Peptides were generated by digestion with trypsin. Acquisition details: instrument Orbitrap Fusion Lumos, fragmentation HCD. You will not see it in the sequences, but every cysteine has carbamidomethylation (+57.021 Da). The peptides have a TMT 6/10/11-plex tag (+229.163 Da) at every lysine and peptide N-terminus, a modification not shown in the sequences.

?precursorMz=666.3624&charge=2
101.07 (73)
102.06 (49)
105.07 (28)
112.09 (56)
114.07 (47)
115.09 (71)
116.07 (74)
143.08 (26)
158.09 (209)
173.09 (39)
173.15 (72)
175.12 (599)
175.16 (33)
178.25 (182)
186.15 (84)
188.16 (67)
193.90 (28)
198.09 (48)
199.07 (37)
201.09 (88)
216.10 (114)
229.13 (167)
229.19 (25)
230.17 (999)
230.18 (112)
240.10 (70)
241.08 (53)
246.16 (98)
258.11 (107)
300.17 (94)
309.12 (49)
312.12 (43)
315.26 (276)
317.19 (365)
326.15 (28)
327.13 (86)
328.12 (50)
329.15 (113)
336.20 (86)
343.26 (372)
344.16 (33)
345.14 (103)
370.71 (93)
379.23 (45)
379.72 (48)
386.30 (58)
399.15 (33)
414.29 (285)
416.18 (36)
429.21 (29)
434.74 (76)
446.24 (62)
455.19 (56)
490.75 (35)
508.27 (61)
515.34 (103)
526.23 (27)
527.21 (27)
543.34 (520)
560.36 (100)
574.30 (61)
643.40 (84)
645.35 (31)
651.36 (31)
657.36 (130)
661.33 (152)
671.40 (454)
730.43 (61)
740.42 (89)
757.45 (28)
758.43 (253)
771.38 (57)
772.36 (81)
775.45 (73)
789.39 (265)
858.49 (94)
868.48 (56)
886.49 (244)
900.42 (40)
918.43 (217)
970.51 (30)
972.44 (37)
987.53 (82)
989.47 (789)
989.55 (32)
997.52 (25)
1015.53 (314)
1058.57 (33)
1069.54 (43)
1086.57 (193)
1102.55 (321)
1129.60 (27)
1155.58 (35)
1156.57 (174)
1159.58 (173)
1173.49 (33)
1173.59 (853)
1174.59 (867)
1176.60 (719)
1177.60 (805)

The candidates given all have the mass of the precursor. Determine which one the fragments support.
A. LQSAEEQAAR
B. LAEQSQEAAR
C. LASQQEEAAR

Candidate B: LAEQSQEAAR. Series b and y, matched ions: 9 for A, 17 for B and 12 for C.

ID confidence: confident
Assigned peaks:
ion	m/z
intact tag	230.17
y9	989.47
y1	175.12
b3	543.34
b4	671.40
b1	343.26
y3	317.19
b7	1015.53
b2	414.29
a1	315.26
y7	789.39
b5	758.43
b6	886.49
y8	918.43
y1-NH3	158.09
b8	1086.57
y2-NH3	229.13
y6	661.33
precursor-H2O^2	657.36
internal QS	216.10
internal AEQ	329.15
internal EQ	258.11
a3	515.34
internal EQS	345.14
y2	246.16
a6	858.49
y3-NH3	300.17
b5-H2O	740.42
internal AE	201.09
internal EQS-H2O	327.13
a4	643.40
a7	987.53
y7-NH3	772.36
imm(Q)	101.07
internal AA-CO	115.09
internal EQ-H2O	240.10
y4	446.24
y5	574.30
a5	730.43
a2	386.30
y7-H2O	771.38
b6-H2O	868.48
imm(R-NH3)	112.09
imm(E)	102.06
internal QS-H2O	198.09
b8-NH3	1069.54
y8-H2O	900.42
internal AE-CO	173.09
y9-NH3	972.44
internal AEQS	416.18
a8	1058.57
internal QSQ	344.16
y4-NH3	429.21
internal QSQ-H2O	326.15
internal AA	143.08
b7-H2O	997.52